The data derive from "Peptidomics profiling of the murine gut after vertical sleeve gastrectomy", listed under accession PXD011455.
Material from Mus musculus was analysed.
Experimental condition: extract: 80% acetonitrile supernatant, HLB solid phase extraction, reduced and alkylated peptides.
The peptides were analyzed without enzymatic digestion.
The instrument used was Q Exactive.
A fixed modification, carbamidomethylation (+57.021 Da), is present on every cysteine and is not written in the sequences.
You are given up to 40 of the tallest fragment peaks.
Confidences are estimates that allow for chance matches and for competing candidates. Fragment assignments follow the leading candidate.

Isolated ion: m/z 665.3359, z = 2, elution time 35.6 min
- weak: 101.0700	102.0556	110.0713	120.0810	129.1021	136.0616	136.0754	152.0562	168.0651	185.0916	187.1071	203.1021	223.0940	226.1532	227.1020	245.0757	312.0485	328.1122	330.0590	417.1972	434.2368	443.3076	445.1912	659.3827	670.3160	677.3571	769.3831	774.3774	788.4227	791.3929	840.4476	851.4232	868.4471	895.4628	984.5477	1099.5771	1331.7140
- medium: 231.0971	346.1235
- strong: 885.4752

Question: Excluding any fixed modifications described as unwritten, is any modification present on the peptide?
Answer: Yes, list amidation on the C-terminus.

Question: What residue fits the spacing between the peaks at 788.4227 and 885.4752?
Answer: Here the gap is 97.0525, a match for proline (P) with its residue mass of 97.0528.

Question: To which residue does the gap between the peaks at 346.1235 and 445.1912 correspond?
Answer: The separation is 99.0677, consistent with valine (V) at residue mass 99.0684.

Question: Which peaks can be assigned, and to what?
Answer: 102.0556: immonium E, 203.1021: a2, 227.1020: PE internal, 231.0971: b2, 245.0757: ED internal, 328.1122: b3-18, 346.1235: b3, 417.1972: a4, 434.2368: y8-18^2, 443.3076: y4, 445.1912: b4, 659.3827: y6, 670.3160: PETDAR internal, 788.4227: y7, 868.4471: y8-17, 885.4752: y8, 984.5477: y9, 1099.5771: y10

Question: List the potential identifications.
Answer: TEDVPETDARVV-(amid) (confidence 0.99)